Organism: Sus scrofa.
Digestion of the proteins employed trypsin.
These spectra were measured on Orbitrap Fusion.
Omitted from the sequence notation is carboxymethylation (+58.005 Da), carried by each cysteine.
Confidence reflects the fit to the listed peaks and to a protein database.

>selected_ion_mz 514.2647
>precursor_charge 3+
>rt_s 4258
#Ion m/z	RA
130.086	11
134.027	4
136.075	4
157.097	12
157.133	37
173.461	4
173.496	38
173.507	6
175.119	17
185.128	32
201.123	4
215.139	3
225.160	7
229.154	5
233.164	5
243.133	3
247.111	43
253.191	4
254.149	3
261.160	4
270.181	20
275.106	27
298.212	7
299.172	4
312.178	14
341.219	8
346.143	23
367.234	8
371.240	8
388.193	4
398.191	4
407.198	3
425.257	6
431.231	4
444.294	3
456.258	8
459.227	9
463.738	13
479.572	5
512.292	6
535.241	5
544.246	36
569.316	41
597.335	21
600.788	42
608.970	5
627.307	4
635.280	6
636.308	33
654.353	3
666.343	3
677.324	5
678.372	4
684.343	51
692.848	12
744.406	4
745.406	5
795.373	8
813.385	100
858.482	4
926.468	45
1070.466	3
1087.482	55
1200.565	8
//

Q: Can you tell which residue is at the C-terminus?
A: R (arginine).

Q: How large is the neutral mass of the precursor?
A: Evaluating 3 × (m/z − 1.00728) gives 1539.772 Da.

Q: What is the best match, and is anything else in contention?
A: GVIALCIEDGSIHR, 99%

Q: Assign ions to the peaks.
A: 157.097 b2, 157.133 int. IA-CO, 175.119 y1, 185.128 int. IA, 201.123 int. SI, 215.139 int. IE-CO, 243.133 int. IE, 247.111 int. LC-CO, 270.181 b3, 275.106 int. LC, 298.212 int. IAL, 312.178 y2, 341.219 b4, 346.143 int. ALC, 388.193 int. LCI, 398.191 y7-H2O²⁺, 407.198 y7²⁺, 425.257 y3, 459.227 int. IALC, 463.738 y8²⁺, 512.292 y4, 535.241 y9-H2O²⁺, 544.246 y9²⁺, 569.316 y5, 600.788 y10²⁺, 627.307 y11-H2O²⁺, 636.308 y11²⁺, 684.343 y6, 692.848 y12²⁺, 795.373 y7-H2O, 813.385 y7, 926.468 y8, 1070.466 y9-NH3, 1087.482 y9, 1200.565 y10

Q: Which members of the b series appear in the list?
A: b2, b3 and b4.

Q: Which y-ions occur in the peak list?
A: y1, y2, y3, y4, y5, y6, y7, y8, y9, y10, y11 and y12.

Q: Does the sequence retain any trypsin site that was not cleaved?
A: Count: 0.

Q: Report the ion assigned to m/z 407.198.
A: It is y7²⁺ at m/z 407.198: the last 7 residues (EDGSIHR), charge 2+.